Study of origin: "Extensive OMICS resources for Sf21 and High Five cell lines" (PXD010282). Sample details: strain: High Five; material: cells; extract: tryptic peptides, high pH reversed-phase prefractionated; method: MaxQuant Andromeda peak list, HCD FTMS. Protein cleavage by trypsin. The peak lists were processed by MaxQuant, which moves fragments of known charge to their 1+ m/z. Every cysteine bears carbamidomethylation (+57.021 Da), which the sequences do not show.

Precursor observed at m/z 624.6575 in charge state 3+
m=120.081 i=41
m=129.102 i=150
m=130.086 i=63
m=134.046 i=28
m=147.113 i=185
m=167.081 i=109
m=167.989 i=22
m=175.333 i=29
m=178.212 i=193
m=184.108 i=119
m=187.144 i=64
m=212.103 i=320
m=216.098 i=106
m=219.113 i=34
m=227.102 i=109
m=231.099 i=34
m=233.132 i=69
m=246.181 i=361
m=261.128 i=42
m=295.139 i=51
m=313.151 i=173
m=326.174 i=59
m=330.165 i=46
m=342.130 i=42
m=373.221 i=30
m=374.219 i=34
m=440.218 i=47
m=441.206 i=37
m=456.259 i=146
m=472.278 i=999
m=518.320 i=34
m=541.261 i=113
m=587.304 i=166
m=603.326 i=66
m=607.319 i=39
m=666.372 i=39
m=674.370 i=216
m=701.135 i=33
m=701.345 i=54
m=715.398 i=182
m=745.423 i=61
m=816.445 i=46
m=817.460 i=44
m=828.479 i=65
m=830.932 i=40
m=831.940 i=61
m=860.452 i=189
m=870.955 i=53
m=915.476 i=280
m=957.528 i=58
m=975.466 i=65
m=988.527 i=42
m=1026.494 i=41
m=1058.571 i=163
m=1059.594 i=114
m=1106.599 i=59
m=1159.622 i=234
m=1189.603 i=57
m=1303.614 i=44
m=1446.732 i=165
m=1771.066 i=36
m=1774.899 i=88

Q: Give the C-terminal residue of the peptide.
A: Lysine, symbol K.

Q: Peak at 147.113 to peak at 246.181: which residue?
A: A difference of 99.068 is observed; it matches valine (V), residue mass 99.068.

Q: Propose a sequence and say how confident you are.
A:
#1 PNTLDTATTELKDPEVK, probability 99%

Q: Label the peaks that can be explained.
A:
y1 147.113
y2 246.181
y4 472.278
y5 587.304
y6 715.398
y7 828.479
y8 957.528
y9 1058.571
y10 1159.622
y13 1446.732
y15^2 830.932
y16 1774.899
b2 212.103
b3 313.151
b5 541.261
y1-H2O 129.102
y1-NH3 130.086
y11-NH3^2 607.319
b3-H2O 295.139
a2 184.108
internal NT 216.098
internal PE 227.102
internal TE 231.099
internal PEV 326.174
internal TLD 330.165
internal DPE 342.130

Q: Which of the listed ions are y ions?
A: y1, y2, y4, y5, y6, y7, y8, y9, y10, y13, y15 and y16.

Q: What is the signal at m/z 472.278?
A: Peak at m/z 472.278, assigned y4: the last 4 residues (PEVK), charge 1+.